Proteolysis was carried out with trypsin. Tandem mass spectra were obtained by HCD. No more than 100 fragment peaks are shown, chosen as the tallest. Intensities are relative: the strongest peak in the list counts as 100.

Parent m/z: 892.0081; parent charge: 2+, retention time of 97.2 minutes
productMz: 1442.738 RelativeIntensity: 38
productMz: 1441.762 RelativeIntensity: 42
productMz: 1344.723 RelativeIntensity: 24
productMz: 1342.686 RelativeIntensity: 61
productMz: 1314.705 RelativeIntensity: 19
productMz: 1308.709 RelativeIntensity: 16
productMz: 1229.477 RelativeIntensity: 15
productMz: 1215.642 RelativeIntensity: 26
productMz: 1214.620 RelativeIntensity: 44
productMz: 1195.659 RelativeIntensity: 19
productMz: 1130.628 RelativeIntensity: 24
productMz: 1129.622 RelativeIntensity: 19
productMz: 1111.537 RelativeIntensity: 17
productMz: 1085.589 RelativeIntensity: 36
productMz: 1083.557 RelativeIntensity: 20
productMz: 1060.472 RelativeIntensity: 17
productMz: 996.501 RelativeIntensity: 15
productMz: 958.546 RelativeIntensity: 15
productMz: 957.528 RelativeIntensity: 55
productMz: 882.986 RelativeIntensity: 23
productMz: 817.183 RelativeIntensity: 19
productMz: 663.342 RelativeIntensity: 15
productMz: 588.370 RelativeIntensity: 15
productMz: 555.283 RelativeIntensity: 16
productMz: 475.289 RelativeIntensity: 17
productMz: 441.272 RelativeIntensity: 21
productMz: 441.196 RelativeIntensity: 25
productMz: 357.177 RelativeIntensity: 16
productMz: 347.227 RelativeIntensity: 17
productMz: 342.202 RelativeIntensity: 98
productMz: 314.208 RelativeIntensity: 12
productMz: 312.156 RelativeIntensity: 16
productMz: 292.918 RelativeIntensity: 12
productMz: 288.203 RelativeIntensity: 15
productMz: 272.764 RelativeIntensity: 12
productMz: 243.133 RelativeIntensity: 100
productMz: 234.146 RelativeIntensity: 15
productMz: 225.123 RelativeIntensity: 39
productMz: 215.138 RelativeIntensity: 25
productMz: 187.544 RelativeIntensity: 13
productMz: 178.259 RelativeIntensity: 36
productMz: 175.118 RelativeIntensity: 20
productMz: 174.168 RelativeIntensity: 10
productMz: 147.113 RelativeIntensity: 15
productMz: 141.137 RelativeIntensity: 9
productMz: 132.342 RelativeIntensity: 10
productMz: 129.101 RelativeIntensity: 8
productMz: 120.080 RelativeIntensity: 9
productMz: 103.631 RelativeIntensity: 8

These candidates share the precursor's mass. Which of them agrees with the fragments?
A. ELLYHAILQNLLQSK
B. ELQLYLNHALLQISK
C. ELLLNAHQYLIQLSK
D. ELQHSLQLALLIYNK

C, which is ELLLNAHQYLIQLSK. Matched b and y fragment ions: 7 for A, 8 for B, 10 for C and 2 for D.

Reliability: confident
Matched peaks: 129.10 (y1-H2O), 147.11 (y1), 215.14 (a2), 225.12 (b2-H2O), 234.15 (y2), 243.13 (b2), 347.23 (y3), 475.29 (y4), 588.37 (y5), 1129.62 (y9), 1130.63 (y9 M+1), 1195.66 (b10), 1308.71 (b11), 1314.71 (y11)